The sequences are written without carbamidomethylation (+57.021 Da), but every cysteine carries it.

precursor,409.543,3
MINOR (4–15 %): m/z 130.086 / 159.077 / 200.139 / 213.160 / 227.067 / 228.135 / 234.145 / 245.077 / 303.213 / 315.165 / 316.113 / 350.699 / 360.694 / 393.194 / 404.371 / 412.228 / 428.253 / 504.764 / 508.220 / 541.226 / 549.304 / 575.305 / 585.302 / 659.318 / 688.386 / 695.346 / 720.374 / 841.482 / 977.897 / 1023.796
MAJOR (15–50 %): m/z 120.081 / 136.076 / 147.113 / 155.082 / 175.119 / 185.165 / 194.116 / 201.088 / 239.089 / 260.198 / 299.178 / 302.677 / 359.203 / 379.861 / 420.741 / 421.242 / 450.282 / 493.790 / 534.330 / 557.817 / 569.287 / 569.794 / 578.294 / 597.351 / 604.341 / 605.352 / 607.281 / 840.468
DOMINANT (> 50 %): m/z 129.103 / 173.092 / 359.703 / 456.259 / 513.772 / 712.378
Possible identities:
1. AEDAKDFFKR [very strong]
Elemental formula: C55H83N15O17; Explained intensity: 45%; Bonds covered: 9 of 9; From protein: Prefoldin subunit 5 (PFDN5, Q99471); Species: Homo sapiens
Peak assignments: 712.378 y5 | 173.092 a2 | 456.259 y7^2 | 513.772 y8^2 | 175.119 y1 | 597.351 y4 | 120.081 F immonium | 569.287 y9-18^2 | 450.282 y3 | 420.741 y6^2 | 201.088 b2 | 578.294 y9^2 | 840.468 y6 | 299.178 y4^2 | 303.213 y2 | 315.165 internal DAK | 412.228 y6-17^2 | 245.077 internal ED | 316.113 b3 | 227.067 internal ED-18 | 200.139 internal AK | 504.764 y8-18^2 | 695.346 y5-17

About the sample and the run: The sample material stems from Homo sapiens. For these spectra the fragmentation method was HCD.